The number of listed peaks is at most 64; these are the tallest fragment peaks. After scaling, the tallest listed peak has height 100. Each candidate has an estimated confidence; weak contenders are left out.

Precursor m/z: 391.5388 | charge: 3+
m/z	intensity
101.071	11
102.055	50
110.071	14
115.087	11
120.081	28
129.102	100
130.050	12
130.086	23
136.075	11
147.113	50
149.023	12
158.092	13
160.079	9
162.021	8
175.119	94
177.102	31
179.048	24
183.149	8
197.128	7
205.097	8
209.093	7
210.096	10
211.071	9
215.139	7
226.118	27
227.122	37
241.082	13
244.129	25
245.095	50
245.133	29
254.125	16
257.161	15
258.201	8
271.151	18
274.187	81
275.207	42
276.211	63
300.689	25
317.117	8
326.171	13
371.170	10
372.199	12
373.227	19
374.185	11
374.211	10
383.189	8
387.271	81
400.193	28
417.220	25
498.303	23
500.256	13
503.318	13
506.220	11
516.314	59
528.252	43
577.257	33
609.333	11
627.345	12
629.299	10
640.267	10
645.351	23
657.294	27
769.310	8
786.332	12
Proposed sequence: NREQEEIVR (prob. 0.99)
Modifications: none | Monoisotopic mass: 1171.5945 Da | Matched intensity: 43% | Bond coverage: 7 of 8 | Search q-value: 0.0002 | From protein: Intersectin-2 (ITSN2, Q9NZM3) | Position in protein: 475-483 | Observed mass: 1171.595 Da
Fragment ions:
101.071	11	imm Q
102.055	50	imm E
110.071	14	?
115.087	11	?
120.081	28	?
129.102	100	?
130.050	12	?
130.086	23	?
136.075	11	?
147.113	50	?
149.023	12	?
158.092	13	y1-NH3
160.079	9	?
162.021	8	?
175.119	94	y1
177.102	31	?
179.048	24	?
183.149	8	?
197.128	7	?
205.097	8	?
209.093	7	?
210.096	10	?
211.071	9	?
215.139	7	?
226.118	27	?
227.122	37	?
241.082	13	?
244.129	25	?
245.095	50	?
245.133	29	?
254.125	16	b2-NH3
257.161	15	y2-NH3
258.201	8	?
271.151	18	b2
274.187	81	y2
275.207	42	?
276.211	63	?
300.689	25	?
317.117	8	?
326.171	13	?
371.170	10	?
372.199	12	a3
373.227	19	?
374.185	11	?
374.211	10	?
383.189	8	?
387.271	81	y3
400.193	28	b3
417.220	25	?
498.303	23	y4-H2O
500.256	13	a4
503.318	13	?
506.220	11	?
516.314	59	y4
528.252	43	b4
577.257	33	?
609.333	11	?
627.345	12	y5-H2O
629.299	10	a5
640.267	10	b5-NH3
645.351	23	y5
657.294	27	b5
769.310	8	b6-NH3
786.332	12	b6

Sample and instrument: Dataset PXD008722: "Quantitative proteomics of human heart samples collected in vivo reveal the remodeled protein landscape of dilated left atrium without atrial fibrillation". Sample source (organism): Homo sapiens. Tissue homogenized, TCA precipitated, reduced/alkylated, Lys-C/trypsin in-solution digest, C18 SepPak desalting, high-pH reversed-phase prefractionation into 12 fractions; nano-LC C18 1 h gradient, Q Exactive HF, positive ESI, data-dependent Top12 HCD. Conditions of this sample: material: right atrium biopsy; clinical group: mitral valve regurgitation; fraction: 5. Proteins were proteolysed with trypsin. Fragmentation was done with HCD.